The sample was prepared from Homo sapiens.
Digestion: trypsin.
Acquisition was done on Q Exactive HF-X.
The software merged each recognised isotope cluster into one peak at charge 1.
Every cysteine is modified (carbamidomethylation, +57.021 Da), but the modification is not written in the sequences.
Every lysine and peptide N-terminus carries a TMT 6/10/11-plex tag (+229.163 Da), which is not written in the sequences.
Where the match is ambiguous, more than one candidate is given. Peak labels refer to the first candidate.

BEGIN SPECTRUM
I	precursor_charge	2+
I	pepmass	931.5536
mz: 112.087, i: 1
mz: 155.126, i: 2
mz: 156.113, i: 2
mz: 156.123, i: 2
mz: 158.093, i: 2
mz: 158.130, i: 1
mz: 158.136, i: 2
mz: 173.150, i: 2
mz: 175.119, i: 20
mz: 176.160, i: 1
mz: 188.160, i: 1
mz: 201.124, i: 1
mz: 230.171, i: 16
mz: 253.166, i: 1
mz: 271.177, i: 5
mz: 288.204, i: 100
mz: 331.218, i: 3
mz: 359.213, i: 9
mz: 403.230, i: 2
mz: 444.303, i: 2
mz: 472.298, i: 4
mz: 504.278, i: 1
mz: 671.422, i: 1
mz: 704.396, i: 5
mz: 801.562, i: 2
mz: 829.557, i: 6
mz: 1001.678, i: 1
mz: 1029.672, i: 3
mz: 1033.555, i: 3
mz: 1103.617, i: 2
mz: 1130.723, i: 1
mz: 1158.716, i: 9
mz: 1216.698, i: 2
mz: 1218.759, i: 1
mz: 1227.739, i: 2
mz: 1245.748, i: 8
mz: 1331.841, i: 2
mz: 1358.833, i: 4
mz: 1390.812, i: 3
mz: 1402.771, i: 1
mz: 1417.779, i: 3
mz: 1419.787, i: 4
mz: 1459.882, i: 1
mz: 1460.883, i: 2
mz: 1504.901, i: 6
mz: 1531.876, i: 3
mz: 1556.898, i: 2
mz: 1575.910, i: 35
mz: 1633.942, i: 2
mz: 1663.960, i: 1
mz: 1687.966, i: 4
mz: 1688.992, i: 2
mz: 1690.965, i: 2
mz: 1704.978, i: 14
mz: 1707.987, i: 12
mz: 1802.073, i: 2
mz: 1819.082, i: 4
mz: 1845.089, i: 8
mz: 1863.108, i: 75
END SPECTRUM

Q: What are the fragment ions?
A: Imm-R-NH3 at 112.087, y(1)-NH3 at 158.093, y(1) at 175.119, internal-TV at 201.124, intact tag at 230.171, y(2)-NH3 at 271.177, y(2) at 288.204, a(1) at 331.218, b(1) at 359.213, y(3) at 403.230, a(2) at 444.303, b(2) at 472.298, y(4) at 504.278, y(6) at 704.396, a(3) at 801.562, b(3) at 829.557, a(5) at 1001.678, b(5) at 1029.672, y(9) at 1033.555, a(6) at 1130.723, b(6) at 1158.716, b(7)-H2O at 1227.739, b(7) at 1245.748, b(8) at 1358.833, y(10) at 1390.812, b(9) at 1459.882, b(10)-H2O at 1556.898

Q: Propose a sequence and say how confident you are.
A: EIKTVESITDIR [99%]